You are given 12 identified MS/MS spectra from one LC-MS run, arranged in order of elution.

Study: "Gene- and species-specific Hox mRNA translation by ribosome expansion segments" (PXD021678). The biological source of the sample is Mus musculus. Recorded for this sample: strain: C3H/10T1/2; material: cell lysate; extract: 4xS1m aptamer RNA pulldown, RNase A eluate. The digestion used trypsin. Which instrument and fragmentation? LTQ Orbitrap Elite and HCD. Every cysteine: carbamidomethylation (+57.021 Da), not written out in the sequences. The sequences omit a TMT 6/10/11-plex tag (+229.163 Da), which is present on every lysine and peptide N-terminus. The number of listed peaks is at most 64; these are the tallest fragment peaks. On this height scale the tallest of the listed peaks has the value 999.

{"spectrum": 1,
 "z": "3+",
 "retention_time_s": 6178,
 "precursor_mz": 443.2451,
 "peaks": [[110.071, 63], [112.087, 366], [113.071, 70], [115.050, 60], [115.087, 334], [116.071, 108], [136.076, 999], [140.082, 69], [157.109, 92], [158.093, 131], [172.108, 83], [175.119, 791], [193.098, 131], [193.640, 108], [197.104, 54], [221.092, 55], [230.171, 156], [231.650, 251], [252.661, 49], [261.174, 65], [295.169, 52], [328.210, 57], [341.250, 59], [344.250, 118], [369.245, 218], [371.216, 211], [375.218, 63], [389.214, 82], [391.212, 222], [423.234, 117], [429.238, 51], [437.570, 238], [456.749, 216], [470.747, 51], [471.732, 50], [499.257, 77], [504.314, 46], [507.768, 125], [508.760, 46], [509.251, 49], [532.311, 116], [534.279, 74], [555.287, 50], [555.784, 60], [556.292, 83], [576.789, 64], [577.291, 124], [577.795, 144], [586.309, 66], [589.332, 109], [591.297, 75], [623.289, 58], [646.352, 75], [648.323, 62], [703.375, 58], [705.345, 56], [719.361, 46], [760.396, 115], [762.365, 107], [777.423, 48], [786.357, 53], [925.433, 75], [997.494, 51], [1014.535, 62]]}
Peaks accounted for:
175.119: y1
471.732: y9(2+)
193.640: b1(2+)
777.423: b6
389.214: b6(2+)
470.747: b7(2+)
499.257: b8(2+)
157.109: y1-18
158.093: y1-17
371.216: y3-17
534.279: y4-17
591.297: y5-17
648.323: y6-17
705.345: y7-17
762.365: y8-17
925.433: y9-17
532.311: b2-17
589.332: b3-17
295.169: b3-17(2+)
646.352: b4-17
703.375: b5-17
760.396: b6-17
437.570: p-17(3+)
115.050: int. GG
193.098: int. YG-28
221.092: int. YG
112.087: immonium R-17
136.076: immonium Y
230.171: cleaved tag
ID: RYGGGGYGRR - 0.99

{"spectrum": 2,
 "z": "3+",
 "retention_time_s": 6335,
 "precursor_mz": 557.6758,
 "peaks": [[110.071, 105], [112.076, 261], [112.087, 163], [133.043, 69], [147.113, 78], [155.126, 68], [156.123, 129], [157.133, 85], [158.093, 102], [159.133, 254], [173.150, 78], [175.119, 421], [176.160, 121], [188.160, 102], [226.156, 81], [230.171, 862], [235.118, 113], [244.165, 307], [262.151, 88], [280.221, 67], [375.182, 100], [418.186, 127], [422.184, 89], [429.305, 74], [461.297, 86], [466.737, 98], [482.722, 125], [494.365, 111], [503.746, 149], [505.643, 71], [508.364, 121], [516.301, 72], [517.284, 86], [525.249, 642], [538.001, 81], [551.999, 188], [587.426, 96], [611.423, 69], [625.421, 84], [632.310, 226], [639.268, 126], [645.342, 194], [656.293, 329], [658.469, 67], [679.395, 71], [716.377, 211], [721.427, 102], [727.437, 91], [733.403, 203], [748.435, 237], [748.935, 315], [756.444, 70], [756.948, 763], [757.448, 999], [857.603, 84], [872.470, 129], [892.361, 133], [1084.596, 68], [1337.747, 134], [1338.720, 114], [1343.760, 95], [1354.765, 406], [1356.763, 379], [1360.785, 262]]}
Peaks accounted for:
175.119: y1
262.151: y2
422.184: y3
656.293: y5
1084.596: y7
587.426: b1
658.469: b2
508.364: b3(2+)
625.421: b5(2+)
158.093: y1-17
639.268: y5-17
551.999: p-17(3+)
110.071: immonium H
112.087: immonium R-17
133.043: immonium C(cam)
230.171: cleaved tag
ID: KAKPHCSR - 0.99

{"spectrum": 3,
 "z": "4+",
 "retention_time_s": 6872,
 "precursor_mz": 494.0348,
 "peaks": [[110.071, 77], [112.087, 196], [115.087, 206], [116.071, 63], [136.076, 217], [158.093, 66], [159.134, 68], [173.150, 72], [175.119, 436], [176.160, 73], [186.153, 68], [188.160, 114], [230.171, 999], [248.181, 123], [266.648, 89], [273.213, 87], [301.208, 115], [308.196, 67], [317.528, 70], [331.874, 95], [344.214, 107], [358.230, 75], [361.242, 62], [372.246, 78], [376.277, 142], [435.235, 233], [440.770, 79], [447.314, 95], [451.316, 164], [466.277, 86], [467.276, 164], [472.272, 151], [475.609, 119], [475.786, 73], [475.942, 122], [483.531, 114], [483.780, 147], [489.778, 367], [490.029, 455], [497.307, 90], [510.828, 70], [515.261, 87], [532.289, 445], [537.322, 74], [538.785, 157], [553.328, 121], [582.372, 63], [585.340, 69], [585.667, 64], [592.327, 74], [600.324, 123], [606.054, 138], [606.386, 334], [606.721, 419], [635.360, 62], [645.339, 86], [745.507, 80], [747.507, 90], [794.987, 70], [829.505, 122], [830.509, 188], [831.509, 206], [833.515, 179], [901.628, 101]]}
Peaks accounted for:
175.119: y1
435.235: y3
532.289: y4
266.648: y4(2+)
538.785: y8(2+)
344.214: b1
472.272: b2
158.093: y1-17
515.261: y4-17
440.770: b5-17(2+)
553.328: b7-17(2+)
489.778: p-17(4+)
112.087: immonium R-17
136.076: immonium Y
230.171: cleaved tag
490.029: p-17(4+) 13C
ID: NQLRRPQYRPPYR - 0.99

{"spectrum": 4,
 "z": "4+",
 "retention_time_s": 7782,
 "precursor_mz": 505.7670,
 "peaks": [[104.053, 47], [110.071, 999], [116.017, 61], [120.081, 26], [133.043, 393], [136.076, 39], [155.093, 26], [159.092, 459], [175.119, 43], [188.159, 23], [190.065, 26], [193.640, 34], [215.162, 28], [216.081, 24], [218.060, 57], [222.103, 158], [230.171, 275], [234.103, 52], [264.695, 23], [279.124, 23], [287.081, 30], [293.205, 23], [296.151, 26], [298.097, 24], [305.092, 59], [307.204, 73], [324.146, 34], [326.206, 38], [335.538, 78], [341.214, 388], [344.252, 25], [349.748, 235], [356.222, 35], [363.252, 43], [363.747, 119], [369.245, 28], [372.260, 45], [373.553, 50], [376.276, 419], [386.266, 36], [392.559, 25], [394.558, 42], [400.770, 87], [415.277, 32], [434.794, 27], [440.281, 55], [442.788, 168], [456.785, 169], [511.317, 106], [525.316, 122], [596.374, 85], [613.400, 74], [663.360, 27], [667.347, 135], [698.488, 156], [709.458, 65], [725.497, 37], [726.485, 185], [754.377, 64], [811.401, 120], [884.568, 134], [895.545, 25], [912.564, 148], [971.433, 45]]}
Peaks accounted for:
376.276: y1
667.347: y3
754.377: y4
811.401: y5
971.433: y6
193.640: b1(2+)
613.400: b4
307.204: b4(2+)
726.485: b5
363.747: b5(2+)
912.564: b6
456.785: b6(2+)
525.316: b7(2+)
440.281: b2-17
596.374: b4-17
709.458: b5-17
895.545: b6-17
698.488: a5
884.568: a6
190.065: int. CG-28
218.060: int. CG
287.081: int. CGS-18
296.151: int. WH-28
298.097: int. HC
305.092: int. CGS
324.146: int. WH
104.053: immonium M
110.071: immonium H
133.043: immonium C(cam)
159.092: immonium W
230.171: cleaved tag
ID: RAVGIWHCGSCMK - 0.99

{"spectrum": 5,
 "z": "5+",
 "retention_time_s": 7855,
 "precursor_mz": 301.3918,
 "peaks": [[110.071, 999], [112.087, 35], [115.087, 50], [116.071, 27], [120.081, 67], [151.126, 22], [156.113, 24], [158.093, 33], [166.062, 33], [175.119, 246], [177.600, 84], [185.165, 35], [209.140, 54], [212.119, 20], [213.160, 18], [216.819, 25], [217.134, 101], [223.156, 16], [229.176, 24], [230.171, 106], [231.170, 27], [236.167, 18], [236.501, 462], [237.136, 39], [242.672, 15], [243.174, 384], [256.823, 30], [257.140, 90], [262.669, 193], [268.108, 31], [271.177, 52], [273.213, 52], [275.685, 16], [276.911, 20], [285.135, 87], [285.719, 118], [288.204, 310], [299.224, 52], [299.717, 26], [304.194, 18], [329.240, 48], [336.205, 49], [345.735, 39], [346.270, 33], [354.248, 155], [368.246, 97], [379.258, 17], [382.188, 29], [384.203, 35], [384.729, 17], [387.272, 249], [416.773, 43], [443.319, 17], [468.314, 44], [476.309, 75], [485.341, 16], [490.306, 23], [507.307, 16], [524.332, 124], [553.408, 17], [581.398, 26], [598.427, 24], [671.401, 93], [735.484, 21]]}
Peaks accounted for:
175.119: y1
288.204: y2
387.272: y3
524.332: y4
262.669: y4(2+)
671.401: y5
336.205: y5(2+)
384.729: y6(2+)
256.823: y6(3+)
329.240: b1
485.341: b2
243.174: b2(2+)
598.427: b3
299.717: b3(2+)
735.484: b4
368.246: b4(2+)
416.773: b5(2+)
490.306: b6(2+)
158.093: y1-17
271.177: y2-17
507.307: y4-17
468.314: b2-17
581.398: b3-17
185.165: int. VI-28
209.140: int. HV-28
213.160: int. VI
237.136: int. HV
257.140: int. FH-28
285.135: int. FH
382.188: int. HPF
384.203: int. FHV
110.071: immonium H
112.087: immonium R-17
120.081: immonium F
230.171: cleaved tag
ID: VRLHPFHVIR - 0.99

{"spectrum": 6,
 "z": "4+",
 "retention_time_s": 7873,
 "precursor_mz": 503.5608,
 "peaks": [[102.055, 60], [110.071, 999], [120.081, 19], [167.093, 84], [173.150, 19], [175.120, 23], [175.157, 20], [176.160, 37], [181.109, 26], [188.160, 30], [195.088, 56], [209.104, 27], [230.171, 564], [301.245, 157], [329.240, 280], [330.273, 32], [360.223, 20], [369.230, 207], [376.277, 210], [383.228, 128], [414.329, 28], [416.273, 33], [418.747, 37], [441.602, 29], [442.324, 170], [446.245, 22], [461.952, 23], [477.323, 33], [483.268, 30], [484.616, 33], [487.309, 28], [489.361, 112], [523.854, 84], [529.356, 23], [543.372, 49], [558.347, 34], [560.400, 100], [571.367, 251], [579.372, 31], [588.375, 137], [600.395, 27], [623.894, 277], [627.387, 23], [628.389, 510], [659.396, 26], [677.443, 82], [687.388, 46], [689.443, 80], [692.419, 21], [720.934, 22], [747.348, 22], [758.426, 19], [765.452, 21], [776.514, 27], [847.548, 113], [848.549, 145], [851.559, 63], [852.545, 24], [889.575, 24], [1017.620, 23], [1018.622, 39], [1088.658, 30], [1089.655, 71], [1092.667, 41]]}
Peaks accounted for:
376.277: y1
489.361: y2
560.400: y3
689.443: y4
523.854: y5(2+)
588.375: y6(2+)
623.894: y7(2+)
692.419: y8(2+)
461.952: y8(3+)
720.934: y9(2+)
329.240: b1
442.324: b2
571.367: b3
628.389: b4
765.452: b5
383.228: b5(2+)
418.747: b6(2+)
483.268: b7(2+)
441.602: b8(3+)
484.616: b9(3+)
579.372: y6-18(2+)
301.245: a1
414.329: a2
543.372: a3
600.395: a4
167.093: int. GH-28
181.109: int. HA-28
195.088: int. GH
209.104: int. HA
487.309: int. EK
558.347: int. AEK
687.388: int. AEKE
102.055: immonium E
110.071: immonium H
230.171: cleaved tag
ID: VLEGHAEKEALK - 0.99

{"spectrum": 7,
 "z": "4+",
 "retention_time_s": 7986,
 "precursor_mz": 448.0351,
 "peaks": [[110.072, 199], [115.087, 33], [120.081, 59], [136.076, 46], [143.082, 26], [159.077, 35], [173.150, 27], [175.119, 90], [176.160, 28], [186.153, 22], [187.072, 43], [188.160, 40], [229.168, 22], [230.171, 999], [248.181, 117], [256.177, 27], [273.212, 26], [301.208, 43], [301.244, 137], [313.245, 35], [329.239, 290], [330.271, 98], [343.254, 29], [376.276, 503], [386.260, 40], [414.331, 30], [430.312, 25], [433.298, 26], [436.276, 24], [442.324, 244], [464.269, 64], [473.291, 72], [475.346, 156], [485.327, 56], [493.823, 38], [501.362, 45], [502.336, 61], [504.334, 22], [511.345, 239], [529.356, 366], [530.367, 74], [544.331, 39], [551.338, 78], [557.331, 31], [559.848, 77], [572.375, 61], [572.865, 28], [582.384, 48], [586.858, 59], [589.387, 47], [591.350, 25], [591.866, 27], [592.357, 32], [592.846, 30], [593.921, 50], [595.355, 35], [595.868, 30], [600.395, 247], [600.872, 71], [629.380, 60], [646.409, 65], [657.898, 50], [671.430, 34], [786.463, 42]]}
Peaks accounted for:
376.276: y1
475.346: y2
589.387: y3
646.409: y4
502.336: y5(2+)
559.848: y6(2+)
329.239: b1
442.324: b2
529.356: b3
600.395: b4
671.430: b5
786.463: b6
600.872: b8(2+)
657.898: b9(2+)
629.380: y4-17
493.823: y5-17(2+)
551.338: y6-17(2+)
586.858: y7-17(2+)
511.345: b3-18
582.384: b4-18
591.866: b8-18(2+)
592.357: b8-17(2+)
301.244: a1
414.331: a2
501.362: a3
115.087: int. AA-28
143.082: int. AA
159.077: int. SA
187.072: int. AD
473.291: int. DK
544.331: int. ADK
230.171: cleaved tag
ID: VLSAADKGNVK - 0.99

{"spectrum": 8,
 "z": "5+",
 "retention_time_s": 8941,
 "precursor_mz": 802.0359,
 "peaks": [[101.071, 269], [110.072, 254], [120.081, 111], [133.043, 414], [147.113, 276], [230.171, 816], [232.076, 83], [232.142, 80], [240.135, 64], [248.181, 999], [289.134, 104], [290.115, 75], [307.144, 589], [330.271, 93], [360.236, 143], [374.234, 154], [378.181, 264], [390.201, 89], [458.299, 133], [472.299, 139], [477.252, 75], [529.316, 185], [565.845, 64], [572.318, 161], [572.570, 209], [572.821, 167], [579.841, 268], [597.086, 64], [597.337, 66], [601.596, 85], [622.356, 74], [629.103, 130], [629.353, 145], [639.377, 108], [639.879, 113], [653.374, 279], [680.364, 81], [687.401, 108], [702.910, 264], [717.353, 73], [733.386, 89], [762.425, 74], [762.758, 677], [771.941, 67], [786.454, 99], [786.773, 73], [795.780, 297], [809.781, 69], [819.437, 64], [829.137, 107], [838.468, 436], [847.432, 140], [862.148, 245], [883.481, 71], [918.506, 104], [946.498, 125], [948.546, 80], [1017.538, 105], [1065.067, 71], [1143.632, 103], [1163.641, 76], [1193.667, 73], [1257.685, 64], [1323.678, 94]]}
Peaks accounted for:
390.201: b1
374.234: b2(2+)
472.299: b4(2+)
529.316: b5(2+)
579.841: b6(2+)
653.374: b7(2+)
702.910: b8(2+)
101.071: immonium Q
110.072: immonium H
120.081: immonium F
133.043: immonium C(cam)
230.171: cleaved tag
ID: CKPVNTFVHESLADVQAVCSQKNVACK - 0.90

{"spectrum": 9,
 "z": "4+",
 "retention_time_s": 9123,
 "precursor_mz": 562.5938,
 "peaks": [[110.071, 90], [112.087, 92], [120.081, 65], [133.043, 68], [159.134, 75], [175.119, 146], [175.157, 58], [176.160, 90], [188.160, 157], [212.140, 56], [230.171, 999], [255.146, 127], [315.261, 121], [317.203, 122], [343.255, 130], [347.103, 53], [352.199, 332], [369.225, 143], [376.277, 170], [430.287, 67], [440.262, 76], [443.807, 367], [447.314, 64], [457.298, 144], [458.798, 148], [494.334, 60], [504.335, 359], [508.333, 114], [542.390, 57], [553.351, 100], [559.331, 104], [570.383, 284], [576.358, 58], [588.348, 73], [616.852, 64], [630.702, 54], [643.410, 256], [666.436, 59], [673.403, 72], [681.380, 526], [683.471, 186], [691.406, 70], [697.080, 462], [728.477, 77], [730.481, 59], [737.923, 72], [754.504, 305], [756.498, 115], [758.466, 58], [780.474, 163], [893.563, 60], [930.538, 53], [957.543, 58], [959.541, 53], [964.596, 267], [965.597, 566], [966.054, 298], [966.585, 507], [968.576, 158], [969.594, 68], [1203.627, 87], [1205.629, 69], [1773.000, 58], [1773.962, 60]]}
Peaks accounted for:
376.277: y1
447.314: y2
504.335: y3
443.807: y6(2+)
616.852: y9(2+)
317.203: b1
430.287: b2
559.331: b3
458.798: b4(2+)
508.333: b5(2+)
588.348: b6(2+)
681.380: b8(2+)
737.923: b9(2+)
643.410: y4-17
756.498: y5-17
347.103: int. CAD
112.087: immonium R-17
133.043: immonium C(cam)
230.171: cleaved tag
ID: SLEKVCADLIRGAK - 0.99

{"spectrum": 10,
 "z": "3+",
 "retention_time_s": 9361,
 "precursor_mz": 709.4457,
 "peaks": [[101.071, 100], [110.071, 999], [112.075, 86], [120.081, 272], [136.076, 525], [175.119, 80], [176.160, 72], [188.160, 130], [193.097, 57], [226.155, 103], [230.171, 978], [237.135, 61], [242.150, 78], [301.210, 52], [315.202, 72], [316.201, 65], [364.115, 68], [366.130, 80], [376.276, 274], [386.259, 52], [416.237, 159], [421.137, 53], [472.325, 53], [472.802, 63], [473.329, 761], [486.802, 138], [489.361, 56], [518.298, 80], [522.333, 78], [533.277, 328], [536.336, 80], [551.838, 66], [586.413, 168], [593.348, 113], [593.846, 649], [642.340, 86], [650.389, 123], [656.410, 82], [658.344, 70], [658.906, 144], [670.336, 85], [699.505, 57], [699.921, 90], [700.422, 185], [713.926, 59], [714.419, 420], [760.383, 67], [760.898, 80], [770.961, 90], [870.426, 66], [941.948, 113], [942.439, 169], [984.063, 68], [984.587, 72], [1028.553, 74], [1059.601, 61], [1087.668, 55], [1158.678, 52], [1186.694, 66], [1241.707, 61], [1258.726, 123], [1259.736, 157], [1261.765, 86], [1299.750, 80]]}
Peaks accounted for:
376.276: y1
473.329: y2
586.413: y3
699.505: y4
301.210: b1
416.237: b2
486.802: b5(2+)
536.336: b6(2+)
1186.694: b7
593.846: b7(2+)
1299.750: b8
650.389: b8(2+)
714.419: b9(2+)
770.961: b10(2+)
101.071: immonium Q
230.171: cleaved tag
ID: ADQKAVDLQILPK - 0.99

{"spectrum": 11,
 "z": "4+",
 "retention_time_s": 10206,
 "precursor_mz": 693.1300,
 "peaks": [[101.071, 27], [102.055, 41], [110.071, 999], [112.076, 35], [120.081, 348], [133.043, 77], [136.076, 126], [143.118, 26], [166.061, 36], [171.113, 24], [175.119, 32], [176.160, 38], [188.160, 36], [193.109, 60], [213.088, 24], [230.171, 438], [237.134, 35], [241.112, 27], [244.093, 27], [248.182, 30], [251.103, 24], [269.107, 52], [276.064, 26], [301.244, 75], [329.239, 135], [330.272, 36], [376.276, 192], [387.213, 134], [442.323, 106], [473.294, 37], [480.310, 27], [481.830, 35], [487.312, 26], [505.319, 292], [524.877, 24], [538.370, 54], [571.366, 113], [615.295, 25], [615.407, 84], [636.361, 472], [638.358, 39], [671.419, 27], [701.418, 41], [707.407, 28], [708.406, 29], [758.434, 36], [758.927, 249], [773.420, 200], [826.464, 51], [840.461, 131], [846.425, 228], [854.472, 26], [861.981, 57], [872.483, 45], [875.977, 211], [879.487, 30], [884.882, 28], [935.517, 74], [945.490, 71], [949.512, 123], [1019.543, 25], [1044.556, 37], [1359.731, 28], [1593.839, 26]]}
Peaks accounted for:
376.276: y1
505.319: y2
636.361: y3
773.420: y4
387.213: y4(2+)
872.483: y5
329.239: b1
442.323: b2
571.366: b3
846.425: b5
945.490: b6
1044.556: b7
701.418: b8(2+)
758.927: b9(2+)
840.461: b10(2+)
875.977: b11(2+)
949.512: b12(2+)
487.312: y2-18
854.472: y5-18
301.244: a1
237.134: int. VH
241.112: int. HM-28
269.107: int. HM
276.064: int. CD
473.294: int. KD
102.055: immonium E
110.071: immonium H
120.081: immonium F
133.043: immonium C(cam)
136.076: immonium Y
230.171: cleaved tag
ID: VIECDVVKDYAFVHMEK - 0.99

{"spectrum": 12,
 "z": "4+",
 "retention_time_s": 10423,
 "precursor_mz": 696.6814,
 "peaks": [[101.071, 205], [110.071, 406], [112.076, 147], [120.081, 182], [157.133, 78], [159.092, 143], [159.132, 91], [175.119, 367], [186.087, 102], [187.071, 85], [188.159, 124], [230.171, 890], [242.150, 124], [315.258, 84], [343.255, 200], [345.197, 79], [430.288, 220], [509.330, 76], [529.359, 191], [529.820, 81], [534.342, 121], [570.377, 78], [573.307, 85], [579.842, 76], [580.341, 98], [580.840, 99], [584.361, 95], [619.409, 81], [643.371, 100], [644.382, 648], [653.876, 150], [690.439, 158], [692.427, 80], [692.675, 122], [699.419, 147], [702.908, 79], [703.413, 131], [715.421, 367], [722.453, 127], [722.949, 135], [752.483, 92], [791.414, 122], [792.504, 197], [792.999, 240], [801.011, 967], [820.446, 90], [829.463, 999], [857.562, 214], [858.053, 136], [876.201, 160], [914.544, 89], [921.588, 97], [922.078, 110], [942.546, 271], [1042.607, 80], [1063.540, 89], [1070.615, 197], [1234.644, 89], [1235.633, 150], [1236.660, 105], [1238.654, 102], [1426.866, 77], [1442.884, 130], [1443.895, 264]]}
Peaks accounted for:
175.119: y1
619.409: y3
690.439: y4
509.330: y7(2+)
752.483: y9(2+)
801.011: y10(2+)
534.342: y10(3+)
857.562: y11(2+)
921.588: y12(2+)
343.255: b1
430.288: b2
529.359: b3
644.382: b4
715.421: b5
829.463: b6
942.546: b7
1070.615: b8
792.504: y10-17(2+)
315.258: a1
1042.607: a8
692.427: p-17(4+)
186.087: int. AN
187.071: int. DA
242.150: int. LQ
584.361: int. PKE
101.071: immonium Q
230.171: cleaved tag
692.675: p-17(4+) 13C
792.999: y10-17(2+) 13C
ID: LSVDANLQIPKELTLASKR - 0.99